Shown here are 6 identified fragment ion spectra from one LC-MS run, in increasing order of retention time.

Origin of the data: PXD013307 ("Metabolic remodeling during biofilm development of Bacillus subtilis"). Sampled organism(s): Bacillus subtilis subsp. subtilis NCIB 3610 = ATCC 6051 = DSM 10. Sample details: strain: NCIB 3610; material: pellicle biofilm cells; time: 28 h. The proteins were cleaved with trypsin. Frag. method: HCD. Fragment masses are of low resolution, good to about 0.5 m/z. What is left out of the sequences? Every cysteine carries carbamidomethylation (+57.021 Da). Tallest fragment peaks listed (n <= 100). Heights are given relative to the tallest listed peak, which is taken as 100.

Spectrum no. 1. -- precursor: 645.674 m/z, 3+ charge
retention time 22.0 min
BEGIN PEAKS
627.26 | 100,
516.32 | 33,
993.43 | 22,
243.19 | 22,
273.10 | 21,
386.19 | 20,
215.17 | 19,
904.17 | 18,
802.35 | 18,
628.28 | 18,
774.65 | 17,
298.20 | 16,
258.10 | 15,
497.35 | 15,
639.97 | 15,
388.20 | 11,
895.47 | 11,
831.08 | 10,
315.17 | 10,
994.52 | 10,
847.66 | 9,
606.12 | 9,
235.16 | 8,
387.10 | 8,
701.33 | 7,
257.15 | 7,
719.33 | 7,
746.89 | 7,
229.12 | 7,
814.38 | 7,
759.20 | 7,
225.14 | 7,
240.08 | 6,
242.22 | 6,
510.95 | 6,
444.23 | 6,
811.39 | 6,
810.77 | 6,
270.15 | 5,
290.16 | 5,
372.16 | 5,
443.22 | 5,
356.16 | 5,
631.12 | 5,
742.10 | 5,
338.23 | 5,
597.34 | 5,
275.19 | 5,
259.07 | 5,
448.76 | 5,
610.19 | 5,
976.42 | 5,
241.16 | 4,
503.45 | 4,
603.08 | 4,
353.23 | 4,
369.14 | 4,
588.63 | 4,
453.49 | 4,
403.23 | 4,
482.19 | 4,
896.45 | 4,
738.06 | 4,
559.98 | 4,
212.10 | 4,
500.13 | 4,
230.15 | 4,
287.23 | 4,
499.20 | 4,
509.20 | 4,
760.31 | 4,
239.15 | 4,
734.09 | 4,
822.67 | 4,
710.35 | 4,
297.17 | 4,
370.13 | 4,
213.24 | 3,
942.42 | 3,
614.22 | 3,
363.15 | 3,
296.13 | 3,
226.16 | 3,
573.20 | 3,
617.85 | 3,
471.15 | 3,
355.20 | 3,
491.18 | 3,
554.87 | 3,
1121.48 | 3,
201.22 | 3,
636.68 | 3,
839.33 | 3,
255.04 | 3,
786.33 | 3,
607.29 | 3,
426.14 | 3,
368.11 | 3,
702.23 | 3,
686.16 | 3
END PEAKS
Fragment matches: 275.19 [y2]; 388.20 [y3]; 993.43 [y8]; 497.35 [y8++]; 1121.48 [y9]; 904.17 [y14++]; 315.17 [b2]; 443.22 [b3]; 701.33 [b5]; 814.38 [b6]; 942.42 [b7]; 774.65 [b12++]; 831.08 [b13++]; 258.10 [y2-NH3]; 298.20 [b2-NH3]; 802.35 [y13-NH3++ or y13-H2O++]; 639.97 [p-H2O+++]; 702.23 [b5 M+1]; 994.52 [y8 M+1]
Proposed peptide: KWQEEIKPHQQDLQK 99%
Explained intensity: 27%
Measured neutral mass: 1934.000 Da

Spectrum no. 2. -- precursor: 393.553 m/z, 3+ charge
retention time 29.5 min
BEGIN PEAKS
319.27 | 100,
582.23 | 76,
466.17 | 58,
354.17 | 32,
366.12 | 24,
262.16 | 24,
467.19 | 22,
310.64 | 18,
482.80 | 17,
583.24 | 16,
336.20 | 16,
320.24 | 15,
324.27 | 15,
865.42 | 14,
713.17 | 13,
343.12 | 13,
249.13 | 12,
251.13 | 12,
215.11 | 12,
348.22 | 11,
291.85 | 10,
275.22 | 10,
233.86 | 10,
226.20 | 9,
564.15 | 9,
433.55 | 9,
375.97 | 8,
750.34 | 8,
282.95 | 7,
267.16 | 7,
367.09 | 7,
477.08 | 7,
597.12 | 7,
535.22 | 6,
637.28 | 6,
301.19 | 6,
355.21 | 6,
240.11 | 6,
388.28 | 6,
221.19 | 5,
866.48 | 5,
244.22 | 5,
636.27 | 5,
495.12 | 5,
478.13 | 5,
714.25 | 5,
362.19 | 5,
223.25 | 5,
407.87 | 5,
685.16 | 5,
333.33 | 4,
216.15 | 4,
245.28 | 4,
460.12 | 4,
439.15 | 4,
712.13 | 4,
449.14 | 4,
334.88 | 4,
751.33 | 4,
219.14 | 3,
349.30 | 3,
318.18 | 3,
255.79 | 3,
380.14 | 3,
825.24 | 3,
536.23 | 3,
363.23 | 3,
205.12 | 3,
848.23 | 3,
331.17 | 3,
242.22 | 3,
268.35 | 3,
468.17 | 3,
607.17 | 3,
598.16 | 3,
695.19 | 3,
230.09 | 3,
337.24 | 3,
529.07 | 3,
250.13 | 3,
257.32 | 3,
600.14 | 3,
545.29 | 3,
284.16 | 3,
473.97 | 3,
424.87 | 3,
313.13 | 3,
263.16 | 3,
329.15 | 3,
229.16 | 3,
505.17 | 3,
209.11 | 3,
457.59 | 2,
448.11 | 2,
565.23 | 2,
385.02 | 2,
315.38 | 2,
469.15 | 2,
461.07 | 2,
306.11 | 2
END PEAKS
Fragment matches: 275.22 [y2]; 388.28 [y3]; 750.34 [y6]; 375.97 [y6++]; 251.13 [y6+++]; 865.42 [y7]; 433.55 [y7++]; 482.80 [y8++]; 215.11 [b2]; 751.33 [y6 M+1]; 866.48 [y7 M+1]
Proposed peptide: DVVDNTFIKK 90%
Explained intensity: 12%
Measured neutral mass: 1177.637 Da

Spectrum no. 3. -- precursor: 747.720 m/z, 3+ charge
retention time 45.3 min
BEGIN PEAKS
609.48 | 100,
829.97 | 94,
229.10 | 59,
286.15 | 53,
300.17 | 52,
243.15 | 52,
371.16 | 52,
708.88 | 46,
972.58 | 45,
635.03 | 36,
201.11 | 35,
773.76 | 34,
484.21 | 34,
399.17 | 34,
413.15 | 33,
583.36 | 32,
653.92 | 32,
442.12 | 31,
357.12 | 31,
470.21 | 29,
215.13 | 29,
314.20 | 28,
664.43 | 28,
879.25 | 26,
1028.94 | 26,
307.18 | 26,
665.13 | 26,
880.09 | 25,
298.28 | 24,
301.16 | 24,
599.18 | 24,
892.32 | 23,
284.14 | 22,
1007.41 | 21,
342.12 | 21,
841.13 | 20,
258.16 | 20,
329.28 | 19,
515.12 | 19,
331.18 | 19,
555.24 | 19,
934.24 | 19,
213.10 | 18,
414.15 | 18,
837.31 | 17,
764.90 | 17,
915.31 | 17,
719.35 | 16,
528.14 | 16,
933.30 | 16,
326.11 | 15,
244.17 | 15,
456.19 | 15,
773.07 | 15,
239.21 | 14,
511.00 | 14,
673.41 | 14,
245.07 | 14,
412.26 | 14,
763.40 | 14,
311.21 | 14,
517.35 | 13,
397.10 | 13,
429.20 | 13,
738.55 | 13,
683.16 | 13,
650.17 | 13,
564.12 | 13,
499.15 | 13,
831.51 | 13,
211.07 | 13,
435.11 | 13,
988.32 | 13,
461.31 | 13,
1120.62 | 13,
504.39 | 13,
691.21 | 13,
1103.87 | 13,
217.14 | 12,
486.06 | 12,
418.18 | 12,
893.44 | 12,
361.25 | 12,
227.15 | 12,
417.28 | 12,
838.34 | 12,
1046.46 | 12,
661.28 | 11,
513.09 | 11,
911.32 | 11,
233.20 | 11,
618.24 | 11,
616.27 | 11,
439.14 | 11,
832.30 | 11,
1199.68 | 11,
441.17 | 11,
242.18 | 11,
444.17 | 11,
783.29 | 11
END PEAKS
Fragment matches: 307.18 [y2]; 435.11 [y3]; 564.12 [y4]; 635.03 [y5]; 763.40 [y6]; 892.32 [y7]; 1007.41 [y8]; 1120.62 [y9]; 609.48 [y10++]; 673.41 [y11++]; 708.88 [y12++]; 773.76 [y13++]; 829.97 [y14++]; 972.58 [y17++]; 1028.94 [y18++]; 298.28 [b3]; 413.15 [b4]; 484.21 [b5]; 583.36 [b6]; 618.24 [y5-NH3 or b12++]; 893.44 [y7 M+1]
Proposed peptide: AIIDAVLEAQPIDEKAEQCK 99%
Explained intensity: 30%
Measured neutral mass: 2240.138 Da

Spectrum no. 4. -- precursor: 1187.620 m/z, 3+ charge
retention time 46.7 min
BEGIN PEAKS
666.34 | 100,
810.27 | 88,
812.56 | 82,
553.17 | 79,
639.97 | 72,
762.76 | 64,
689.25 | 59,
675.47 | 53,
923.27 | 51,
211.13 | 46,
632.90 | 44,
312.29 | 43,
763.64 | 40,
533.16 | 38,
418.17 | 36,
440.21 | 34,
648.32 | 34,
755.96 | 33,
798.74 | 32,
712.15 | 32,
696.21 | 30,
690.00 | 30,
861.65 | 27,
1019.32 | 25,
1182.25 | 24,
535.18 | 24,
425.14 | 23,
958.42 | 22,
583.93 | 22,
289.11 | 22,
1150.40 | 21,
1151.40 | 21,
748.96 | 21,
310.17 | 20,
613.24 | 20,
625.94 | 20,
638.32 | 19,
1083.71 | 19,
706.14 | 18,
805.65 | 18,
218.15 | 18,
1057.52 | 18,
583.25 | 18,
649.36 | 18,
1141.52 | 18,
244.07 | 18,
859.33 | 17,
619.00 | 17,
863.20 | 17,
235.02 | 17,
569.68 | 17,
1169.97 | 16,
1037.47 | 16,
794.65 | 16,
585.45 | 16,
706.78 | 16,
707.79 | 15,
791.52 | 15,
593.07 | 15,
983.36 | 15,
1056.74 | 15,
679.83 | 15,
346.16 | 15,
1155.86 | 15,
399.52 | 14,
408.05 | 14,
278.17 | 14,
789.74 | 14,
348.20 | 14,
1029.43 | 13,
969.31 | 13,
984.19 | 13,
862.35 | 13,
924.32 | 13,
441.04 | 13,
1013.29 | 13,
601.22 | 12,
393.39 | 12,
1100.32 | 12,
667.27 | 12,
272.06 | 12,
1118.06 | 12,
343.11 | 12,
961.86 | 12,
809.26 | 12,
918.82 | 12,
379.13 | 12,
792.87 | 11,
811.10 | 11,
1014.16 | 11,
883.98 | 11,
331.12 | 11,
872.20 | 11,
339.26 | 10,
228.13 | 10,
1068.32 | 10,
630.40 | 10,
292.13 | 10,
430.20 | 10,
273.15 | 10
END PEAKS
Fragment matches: 218.15 [y2]; 289.11 [y3]; 418.17 [y4]; 533.16 [y5]; 696.21 [y6]; 810.27 [y7]; 923.27 [y8]; 1150.40 [y10]; 969.31 [y19++]; 211.13 [b2]; 310.17 [b3]; 425.14 [b4]; 553.17 [b5]; 666.34 [b6]; 1141.52 [b10]; 639.97 [b11++]; 689.25 [b12++]; 812.56 [b14++]; 1083.71 [b20++]; 272.06 [y3-NH3]; 292.13 [b3-H2O]; 648.32 [b6-H2O]; 638.32 [a6]; 762.76 [y14++ or b13++]; 649.36 [b6-H2O M+1]; 667.27 [b6 M+1]; 811.10 [y7 M+1]; 924.32 [y8 M+1]
Proposed peptide: IPVDKLPHLQHVFVVGGEAESGTNIINYDEAAK 99%
Explained intensity: 44%
Measured neutral mass: 3559.838 Da

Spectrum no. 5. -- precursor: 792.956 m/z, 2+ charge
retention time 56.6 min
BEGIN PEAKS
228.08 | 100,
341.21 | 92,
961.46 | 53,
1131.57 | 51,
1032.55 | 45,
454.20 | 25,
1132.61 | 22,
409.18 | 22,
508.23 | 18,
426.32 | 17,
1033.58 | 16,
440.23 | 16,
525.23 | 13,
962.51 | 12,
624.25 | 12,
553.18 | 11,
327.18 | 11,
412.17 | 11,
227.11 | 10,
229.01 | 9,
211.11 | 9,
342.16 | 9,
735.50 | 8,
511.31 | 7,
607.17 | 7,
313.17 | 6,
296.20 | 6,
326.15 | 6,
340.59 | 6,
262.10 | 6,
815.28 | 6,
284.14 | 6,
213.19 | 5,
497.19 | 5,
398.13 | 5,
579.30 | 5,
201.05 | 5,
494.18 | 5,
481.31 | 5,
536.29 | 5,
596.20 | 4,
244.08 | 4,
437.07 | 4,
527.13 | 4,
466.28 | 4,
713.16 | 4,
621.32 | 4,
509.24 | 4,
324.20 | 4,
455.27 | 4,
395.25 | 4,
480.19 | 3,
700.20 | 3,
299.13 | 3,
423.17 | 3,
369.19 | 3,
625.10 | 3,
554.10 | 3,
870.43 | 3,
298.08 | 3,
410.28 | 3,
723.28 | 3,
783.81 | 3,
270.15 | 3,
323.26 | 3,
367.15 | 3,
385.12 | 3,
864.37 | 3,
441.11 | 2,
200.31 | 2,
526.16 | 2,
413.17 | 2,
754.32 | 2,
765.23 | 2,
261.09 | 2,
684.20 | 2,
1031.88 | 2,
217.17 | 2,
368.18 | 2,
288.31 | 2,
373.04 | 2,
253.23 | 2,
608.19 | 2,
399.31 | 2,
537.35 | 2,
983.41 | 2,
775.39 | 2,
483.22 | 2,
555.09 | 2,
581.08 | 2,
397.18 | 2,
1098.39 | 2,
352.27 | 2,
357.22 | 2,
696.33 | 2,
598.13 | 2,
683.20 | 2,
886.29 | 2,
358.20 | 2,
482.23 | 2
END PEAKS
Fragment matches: 262.10 [y2]; 409.18 [y3]; 508.23 [y4]; 621.32 [y5]; 735.50 [y6]; 864.37 [y7]; 961.46 [y8]; 1032.55 [y9]; 1131.57 [y10]; 228.08 [b2]; 341.21 [b3]; 454.20 [b4]; 553.18 [b5]; 624.25 [b6]; 244.08 [y2-H2O]; 211.11 [b2-NH3]; 323.26 [b3-H2O]; 324.20 [b3-NH3]; 536.29 [b5-NH3]; 313.17 [a3]; 426.32 [a4]; 525.23 [a5]; 410.28 [y3 M+1]; 455.27 [b4 M+1]; 509.24 [y4 M+1]; 537.35 [b5-NH3 M+1]; 554.10 [b5 M+1]; 625.10 [b6 M+1]; 962.51 [y8 M+1]; 1033.58 [y9 M+1]; 1132.61 [y10 M+1]
Proposed peptide: LNLIVAPENIVFDK 99%
Explained intensity: 68%
Measured neutral mass: 1583.897 Da

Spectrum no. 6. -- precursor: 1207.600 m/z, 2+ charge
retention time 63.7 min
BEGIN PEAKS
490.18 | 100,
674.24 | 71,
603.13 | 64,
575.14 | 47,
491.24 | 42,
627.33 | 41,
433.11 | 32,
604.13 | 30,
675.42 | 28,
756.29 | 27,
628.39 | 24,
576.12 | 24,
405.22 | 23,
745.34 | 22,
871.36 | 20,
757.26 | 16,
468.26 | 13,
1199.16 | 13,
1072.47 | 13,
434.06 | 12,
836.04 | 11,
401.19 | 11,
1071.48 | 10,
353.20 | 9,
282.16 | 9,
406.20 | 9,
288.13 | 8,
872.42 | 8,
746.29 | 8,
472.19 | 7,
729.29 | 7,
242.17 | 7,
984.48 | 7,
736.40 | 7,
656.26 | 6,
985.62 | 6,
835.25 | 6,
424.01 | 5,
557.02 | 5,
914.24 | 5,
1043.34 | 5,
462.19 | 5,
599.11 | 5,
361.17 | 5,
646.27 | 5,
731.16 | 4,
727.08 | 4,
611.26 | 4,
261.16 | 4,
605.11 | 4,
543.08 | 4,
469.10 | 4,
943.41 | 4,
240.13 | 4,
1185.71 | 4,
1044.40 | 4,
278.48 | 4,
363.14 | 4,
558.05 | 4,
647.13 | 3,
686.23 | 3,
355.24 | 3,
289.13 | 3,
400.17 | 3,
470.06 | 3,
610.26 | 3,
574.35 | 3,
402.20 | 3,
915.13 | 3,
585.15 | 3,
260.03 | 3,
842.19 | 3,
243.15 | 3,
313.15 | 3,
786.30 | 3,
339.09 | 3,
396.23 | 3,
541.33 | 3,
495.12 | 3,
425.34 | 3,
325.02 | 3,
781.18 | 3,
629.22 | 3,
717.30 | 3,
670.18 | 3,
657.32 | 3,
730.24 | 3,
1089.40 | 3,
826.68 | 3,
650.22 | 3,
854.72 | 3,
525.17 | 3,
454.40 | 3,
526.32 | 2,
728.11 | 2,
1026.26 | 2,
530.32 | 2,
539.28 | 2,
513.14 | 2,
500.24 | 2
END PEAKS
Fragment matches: 288.13 [y2]; 401.19 [y3]; 530.32 [y4]; 627.33 [y5]; 756.29 [y6]; 871.36 [y7]; 984.48 [y8]; 1071.48 [y9]; 433.11 [b4]; 490.18 [b5]; 603.13 [b6]; 674.24 [b7]; 745.34 [b8]; 610.26 [y5-NH3]; 472.19 [b5-H2O]; 585.15 [b6-H2O]; 656.26 [b7-H2O]; 405.22 [a4]; 462.19 [a5]; 575.14 [a6]; 646.27 [a7]; 717.30 [a8]; 402.20 [y3 M+1]; 434.06 [b4 M+1]; 491.24 [b5 M+1]; 604.13 [b6 M+1]; 675.42 [b7 M+1]; 746.29 [b8 M+1]; 757.26 [y6 M+1]; 872.42 [y7 M+1]
Proposed peptide: (-17.03)-QTGYGIAAPALADMSLDEPEIIR 99%
Explained intensity: 66%
Measured neutral mass: 2413.185 Da